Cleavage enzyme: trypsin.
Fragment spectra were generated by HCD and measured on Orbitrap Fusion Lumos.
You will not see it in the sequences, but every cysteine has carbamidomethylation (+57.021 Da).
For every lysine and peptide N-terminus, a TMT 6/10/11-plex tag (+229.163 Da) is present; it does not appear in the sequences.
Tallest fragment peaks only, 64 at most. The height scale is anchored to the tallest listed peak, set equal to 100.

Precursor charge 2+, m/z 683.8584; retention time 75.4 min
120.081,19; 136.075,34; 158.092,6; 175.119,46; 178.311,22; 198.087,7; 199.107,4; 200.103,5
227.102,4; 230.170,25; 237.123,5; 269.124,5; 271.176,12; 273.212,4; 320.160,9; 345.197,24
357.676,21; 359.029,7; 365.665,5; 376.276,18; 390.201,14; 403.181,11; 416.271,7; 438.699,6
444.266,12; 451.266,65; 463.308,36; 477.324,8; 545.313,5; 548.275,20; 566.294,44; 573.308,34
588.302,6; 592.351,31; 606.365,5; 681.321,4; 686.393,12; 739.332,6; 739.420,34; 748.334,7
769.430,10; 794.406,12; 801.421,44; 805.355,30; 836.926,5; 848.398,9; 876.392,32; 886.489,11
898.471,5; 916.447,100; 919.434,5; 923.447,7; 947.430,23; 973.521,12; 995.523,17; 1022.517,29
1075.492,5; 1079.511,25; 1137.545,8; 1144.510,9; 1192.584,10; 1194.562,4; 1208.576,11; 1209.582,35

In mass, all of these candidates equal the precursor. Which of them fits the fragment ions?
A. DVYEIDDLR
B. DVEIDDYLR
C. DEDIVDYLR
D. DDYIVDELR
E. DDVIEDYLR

It's B: DVEIDDYLR. Matched ions (b and y): 7 for A, 15 for B, 9 for C, 5 for D and 9 for E.

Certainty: very high
Peak assignments: 175.119 [y1] | 451.266 [y3] | 566.294 [y4] | 681.321 [y5] | 794.406 [y6] | 923.447 [y7] | 1022.517 [y8] | 345.197 [b1] | 444.266 [b2] | 573.308 [b3] | 686.393 [b4] | 801.421 [b5] | 916.447 [b6] | 1079.511 [b7] | 1192.584 [b8] | 158.092 [y1-NH3] | 271.176 [y2-NH3] | 416.271 [a2] | 545.313 [a3] | 136.075 [imm Y] | 230.170 [cleaved tag]
Likely co-fragmented peptide: CPTCGAAQSFFESK, charge 3, m/z 683.34; its peaks: 376.276 [y1] | 463.308 [y2] | 588.302 [b3] | 592.351 [y3] | 739.420 [y4] | 748.334 [b4] | 805.355 [b5] | 876.392 [b6] | 886.489 [y5] | 947.430 [b7] | 973.521 [y6] | 1075.492 [b8]